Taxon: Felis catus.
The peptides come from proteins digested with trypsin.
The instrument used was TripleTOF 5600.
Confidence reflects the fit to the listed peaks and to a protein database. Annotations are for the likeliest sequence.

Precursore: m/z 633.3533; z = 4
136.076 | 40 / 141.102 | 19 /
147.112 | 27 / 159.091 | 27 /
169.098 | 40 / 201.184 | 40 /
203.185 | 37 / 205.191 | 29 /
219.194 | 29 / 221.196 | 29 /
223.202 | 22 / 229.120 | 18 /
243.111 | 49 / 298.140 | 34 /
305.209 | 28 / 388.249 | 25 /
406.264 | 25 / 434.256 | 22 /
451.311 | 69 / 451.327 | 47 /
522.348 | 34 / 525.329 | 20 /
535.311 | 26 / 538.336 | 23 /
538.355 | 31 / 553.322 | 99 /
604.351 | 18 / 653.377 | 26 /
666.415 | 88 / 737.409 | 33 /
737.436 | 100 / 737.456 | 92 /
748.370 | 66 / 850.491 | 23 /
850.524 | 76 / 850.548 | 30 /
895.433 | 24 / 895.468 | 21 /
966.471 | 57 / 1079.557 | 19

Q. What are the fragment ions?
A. y1 +K[iTRAQ8plex] at 451.31, y2 +S at 538.36, y3 +D at 653.38, y7 at 1079.56, b1 +[iTRAQ8plex]-T at 406.26, b2 +F at 553.32, b3 +L at 666.42, b4 +A at 737.46, b5 +L at 850.52, b2-H2O at 535.31, a2 at 525.33, internal PAE at 298.14

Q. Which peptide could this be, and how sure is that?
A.
1) [iTRAQ8plex]-TFLALINQVFPAEEDSK[iTRAQ8plex] [99%]